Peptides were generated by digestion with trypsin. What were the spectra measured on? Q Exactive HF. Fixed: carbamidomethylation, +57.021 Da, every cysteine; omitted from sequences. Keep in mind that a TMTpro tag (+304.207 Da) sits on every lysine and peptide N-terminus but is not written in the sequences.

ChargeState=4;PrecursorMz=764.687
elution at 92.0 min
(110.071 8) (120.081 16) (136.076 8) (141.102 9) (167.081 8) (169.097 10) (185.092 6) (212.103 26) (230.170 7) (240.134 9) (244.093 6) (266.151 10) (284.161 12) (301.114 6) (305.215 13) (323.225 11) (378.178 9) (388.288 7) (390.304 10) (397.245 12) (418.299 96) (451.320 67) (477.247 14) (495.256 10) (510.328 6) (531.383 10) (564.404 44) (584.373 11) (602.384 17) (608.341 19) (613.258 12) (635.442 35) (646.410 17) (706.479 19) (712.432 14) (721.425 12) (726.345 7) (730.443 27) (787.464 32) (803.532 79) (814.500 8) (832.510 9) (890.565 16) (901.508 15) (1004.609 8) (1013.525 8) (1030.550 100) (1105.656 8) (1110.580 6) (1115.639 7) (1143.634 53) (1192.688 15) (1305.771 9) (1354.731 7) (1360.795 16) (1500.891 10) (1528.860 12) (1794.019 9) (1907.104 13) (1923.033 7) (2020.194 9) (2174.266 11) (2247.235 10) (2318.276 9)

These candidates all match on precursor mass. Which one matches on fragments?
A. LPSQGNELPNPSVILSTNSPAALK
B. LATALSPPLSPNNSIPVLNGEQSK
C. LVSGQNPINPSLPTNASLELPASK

A: LPSQGNELPNPSVILSTNSPAALK. How many b and y ions does each candidate match? 18 for A, 2 for B and 2 for C.

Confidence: 0.99
Identified fragments:
  451.320 y1
  564.404 y2
  635.442 y3
  706.479 y4
  803.532 y5
  890.565 y6
  1004.609 y7
  1105.656 y8
  1192.688 y9
  1305.771 y10
  418.299 b1
  602.384 b3
  730.443 b4
  787.464 b5
  901.508 b6
  1030.550 b7
  1143.634 b8
  1354.731 b10
  1500.891 y12-NH3
  584.373 b3-H2O
  712.432 b4-H2O
  1013.525 b7-NH3
  390.304 a1
  1115.639 a8
  141.102 internal PA-CO
  167.081 internal PS-H2O
  169.097 internal PA
  185.092 internal PS
  212.103 internal PN
  240.134 internal PAA
  244.093 internal NE
  266.151 internal PSV-H2O
  284.161 internal PSV
  301.114 internal GNE
  397.245 internal PSVI
  495.256 internal PNPSV
  510.328 internal PSVIL
  608.341 internal PNPSVI
  613.258 internal PSQGNE
  305.215 tag ion